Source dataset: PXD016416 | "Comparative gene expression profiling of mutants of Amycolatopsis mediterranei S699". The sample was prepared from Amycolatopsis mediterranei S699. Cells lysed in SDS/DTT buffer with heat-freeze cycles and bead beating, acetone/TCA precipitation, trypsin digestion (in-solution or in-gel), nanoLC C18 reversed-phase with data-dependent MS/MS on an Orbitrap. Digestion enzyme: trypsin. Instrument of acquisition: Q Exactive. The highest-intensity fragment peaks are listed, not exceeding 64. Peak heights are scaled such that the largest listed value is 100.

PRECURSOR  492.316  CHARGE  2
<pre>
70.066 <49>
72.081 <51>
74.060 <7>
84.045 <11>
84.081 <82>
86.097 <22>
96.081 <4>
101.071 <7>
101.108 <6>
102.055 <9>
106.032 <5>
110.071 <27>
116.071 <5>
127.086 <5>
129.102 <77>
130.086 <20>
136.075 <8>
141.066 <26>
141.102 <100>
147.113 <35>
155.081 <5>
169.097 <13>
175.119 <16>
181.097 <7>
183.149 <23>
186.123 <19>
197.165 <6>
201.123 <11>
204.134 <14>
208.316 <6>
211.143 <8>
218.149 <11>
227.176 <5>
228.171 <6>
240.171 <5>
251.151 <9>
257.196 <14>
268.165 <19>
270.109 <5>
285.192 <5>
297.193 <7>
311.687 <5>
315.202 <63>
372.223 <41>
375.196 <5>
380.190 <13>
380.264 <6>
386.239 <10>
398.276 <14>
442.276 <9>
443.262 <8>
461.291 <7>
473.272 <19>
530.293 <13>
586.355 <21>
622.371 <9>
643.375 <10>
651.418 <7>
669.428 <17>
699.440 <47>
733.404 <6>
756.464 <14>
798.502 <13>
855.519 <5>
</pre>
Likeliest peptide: (cam)-KVIISAPAK
Confidence: 85%
Calculated monoisotopic mass: 982.6175 Da; Intensity explained: 67%; Bonds covered: 8 of 8; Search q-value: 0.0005; Species: Amycolatopsis mediterranei; Precursor neutral mass: 982.617 Da; Order taken from the database: none
Fragment assignments:
70.07  Imm-P
72.08  Imm-V
84.08  Imm-K-NH3
86.10  Imm-L/I
101.11  Imm-K
129.10  y_1-H2O
130.09  y_1-NH3
141.10  AP-CO internal
147.11  y_1
169.10  AP internal
186.12  b_1
201.12  y_2-NH3
218.15  y_2
227.18  II internal
257.20  a_2
268.17  b_2-NH3
285.19  b_2
297.19  y_3-H2O
315.20  y_3
380.26  b_3-H2O
386.24  y_4
398.28  b_3
473.27  y_5
586.36  y_6
651.42  b_6-H2O
669.43  b_6
699.44  y_7
798.50  y_8